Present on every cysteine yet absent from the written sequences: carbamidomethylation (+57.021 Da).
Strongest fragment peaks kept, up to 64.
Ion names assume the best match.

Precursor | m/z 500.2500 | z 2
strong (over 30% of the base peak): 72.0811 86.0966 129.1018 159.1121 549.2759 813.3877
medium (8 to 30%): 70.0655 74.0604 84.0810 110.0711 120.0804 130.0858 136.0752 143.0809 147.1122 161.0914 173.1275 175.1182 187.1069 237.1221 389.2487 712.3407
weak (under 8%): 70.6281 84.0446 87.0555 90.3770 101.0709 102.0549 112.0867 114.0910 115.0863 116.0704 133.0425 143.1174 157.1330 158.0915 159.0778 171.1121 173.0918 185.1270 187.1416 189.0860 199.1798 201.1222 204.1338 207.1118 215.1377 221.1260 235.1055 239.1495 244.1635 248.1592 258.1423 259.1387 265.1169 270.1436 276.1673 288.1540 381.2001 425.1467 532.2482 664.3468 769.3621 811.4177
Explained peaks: 175.1182 is y1, 276.1673 is y2, 389.2487 is y3, 549.2759 is y4, 712.3407 is y5, 813.3877 is y6, 187.1069 is b2, 288.1540 is b3, 158.0915 is y1-NH3, 259.1387 is y2-NH3, 532.2482 is y4-NH3, 270.1436 is b3-H2O, 159.1121 is a2, 173.1275 is internal VT-CO, 187.1416 is internal IT-CO, 201.1222 is internal VT, 215.1377 is internal IT, 237.1221 is internal TY-CO, 265.1169 is internal TY, 425.1467 is internal TYC, 72.0811 is imm V, 74.0604 is imm T, 86.0966 is imm L/I, 112.0867 is imm R-NH3, 133.0425 is imm C(cam), 136.0752 is imm Y
Top candidate: SVTYCITR
P(correct): 99%
Modifications: only the fixed ones
Elemental formula: C42H70N12O14S
Error: -0.1 ppm
Cleavages seen: 6 of 7
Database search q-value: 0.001
Precursor neutral mass: 998.485 Da
Order not fixed by the main ion series: S1-V2

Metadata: Conditions of this sample: organism: Homo sapiens; material: dental calculus (archaeological). Digestion: trypsin. Fragmentation: HCD; instrument: Q Exactive Plus.